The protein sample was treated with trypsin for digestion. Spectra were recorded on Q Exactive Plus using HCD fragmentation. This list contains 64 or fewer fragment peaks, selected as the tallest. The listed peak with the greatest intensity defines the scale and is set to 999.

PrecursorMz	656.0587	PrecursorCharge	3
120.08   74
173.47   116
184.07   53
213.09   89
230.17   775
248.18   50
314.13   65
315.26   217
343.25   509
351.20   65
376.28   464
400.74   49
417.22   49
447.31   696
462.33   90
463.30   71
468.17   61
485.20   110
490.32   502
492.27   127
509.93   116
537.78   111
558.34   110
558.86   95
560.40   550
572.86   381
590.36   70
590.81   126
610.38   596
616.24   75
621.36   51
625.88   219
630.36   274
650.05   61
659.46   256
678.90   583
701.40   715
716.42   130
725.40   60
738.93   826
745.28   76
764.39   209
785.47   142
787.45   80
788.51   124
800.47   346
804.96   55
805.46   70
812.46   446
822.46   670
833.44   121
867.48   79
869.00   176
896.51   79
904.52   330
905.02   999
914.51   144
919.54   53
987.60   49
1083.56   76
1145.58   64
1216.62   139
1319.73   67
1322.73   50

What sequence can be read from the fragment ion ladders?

The 3+ precursor at m/z 656.0587 corresponds to a neutral mass of 1965.154 Da.

y ladder (C-terminus first), start = water + proton (19.018):
y1 376.28: +357.26 = K(+229.16)
y2 463.30: +87.02 = S
y3 610.38: +147.08 = F
y4 725.40: +115.02 = D
y5 822.46: +97.06 = P
Beyond the last y ion, up to the whole peptide (MH+): 1143.70 = a gap (residues unknown)

b ladder from the N-terminus, baseline proton = 1.007:
b1 343.25: +342.24 = L/I with the terminal +229.16
b2 490.32: +147.07 = F
b4 716.42: +226.10 = a gap consistent with E + P
b5 787.45: +71.03 = A

From b 787.45, y 822.46 and the neutral mass: 357.26 = K(+229.16)

What the steps support is [TMT6plex]-LF{226.10}AK[TMT6plex]PDFSK[TMT6plex]; they leave the rest open. Leu and Ile weigh the same, so both are written L.

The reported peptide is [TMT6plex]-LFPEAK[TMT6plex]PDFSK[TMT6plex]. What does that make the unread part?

226.10 = PE (calculated 226.095)
Peptide mass: 1965.154 Da (calculated).

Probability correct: 99%
Identified fragments: 376.28 y1 | 463.30 y2 | 610.38 y3 | 725.40 y4 | 822.46 y5 | 590.36 y6^2 | 625.88 y7^2 | 738.93 y9^2 | 812.46 y10^2 | 343.25 b1 | 490.32 b2 | 716.42 b4 | 787.45 b5 | 572.86 b6^2 | 678.90 b8^2 | 315.26 a1 | 462.33 a2 | 650.05 precursor-18^3 | 213.09 int PD | 558.34 int EAK[TMT6plex] | 867.48 int PEAK[TMT6plex]PD | 120.08 imm F | 230.17 tag ion